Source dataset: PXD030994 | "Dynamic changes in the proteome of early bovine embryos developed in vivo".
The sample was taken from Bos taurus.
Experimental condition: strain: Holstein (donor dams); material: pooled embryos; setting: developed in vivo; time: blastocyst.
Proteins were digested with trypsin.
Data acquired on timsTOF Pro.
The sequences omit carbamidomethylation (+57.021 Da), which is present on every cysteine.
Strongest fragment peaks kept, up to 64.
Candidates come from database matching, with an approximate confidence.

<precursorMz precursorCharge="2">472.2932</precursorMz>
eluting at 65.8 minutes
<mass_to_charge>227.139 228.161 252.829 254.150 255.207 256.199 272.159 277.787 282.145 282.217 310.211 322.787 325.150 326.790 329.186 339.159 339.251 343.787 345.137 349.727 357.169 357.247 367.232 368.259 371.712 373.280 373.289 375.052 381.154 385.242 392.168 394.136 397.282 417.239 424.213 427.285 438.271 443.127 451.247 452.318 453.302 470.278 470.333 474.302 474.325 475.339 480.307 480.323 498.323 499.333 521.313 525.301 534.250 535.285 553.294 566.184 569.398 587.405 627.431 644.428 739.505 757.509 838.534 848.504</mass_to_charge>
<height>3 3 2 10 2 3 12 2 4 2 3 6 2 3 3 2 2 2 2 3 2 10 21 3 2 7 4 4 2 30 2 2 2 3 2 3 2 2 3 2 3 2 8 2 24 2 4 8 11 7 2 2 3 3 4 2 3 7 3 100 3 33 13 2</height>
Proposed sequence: DALGITLIK (0.99)
Modifications: none
Chemical formula: C43H78N10O13
Monoisotopic mass: 942.5750 Da
Precursor error: -3.3 ppm
Share of listed intensity explained: 54%
Bonds covered: 5 of 8
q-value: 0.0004
Residues whose order the peaks leave open: D1-A2, L7-K9
Interpreted peaks: y3 = 373.280 | y4 = 474.325 | y5 = 587.405 | y6 = 644.428 | y7 = 757.509 | b4 = 357.169 | y5-H2O = 569.398 | y7-H2O = 739.505 | b3-H2O = 282.145 | b4-H2O = 339.159 | b6-H2O = 553.294 | a3 = 272.159 | int. LGIT = 385.242